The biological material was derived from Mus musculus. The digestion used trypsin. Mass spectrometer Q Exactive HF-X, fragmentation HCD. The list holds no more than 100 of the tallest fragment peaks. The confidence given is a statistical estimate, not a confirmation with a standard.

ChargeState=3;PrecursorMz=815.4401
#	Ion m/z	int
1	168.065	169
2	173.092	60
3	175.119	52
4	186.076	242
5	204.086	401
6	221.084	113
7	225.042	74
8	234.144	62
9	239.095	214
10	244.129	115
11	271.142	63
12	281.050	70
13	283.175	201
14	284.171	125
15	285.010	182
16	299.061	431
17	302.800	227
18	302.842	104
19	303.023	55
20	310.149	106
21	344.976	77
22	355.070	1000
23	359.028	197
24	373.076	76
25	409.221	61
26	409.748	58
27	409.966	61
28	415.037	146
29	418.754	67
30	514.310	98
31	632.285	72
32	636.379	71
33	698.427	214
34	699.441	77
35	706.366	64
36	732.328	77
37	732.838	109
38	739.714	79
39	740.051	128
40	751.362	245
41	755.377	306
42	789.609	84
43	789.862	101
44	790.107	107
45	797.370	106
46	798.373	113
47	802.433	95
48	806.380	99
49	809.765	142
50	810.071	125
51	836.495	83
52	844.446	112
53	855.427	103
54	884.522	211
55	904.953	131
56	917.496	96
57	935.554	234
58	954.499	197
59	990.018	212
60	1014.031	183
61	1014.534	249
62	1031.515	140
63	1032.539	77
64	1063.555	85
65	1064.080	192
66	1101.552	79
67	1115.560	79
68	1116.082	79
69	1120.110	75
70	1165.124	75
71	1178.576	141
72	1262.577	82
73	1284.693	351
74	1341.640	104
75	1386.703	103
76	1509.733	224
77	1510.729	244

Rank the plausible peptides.
KVTHAVVTVPAYFNDAQRQATK
ID confidence: very strong

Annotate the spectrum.
310.149 int(THA), 409.748 b8-H2O++, 418.754 b8++, 636.379 b6, 739.714 y20+++, 740.051 y20+++ isotope, 755.377 y13++, 809.765 parent-NH3+++, 836.495 b8, 855.427 y15++, 904.953 y16++, 935.554 b9, 954.499 y17++, 990.018 y18++, 1031.515 y9, 1063.555 b19++, 1178.576 y10, 1341.640 y11, 1509.733 y13, 1510.729 y13 isotope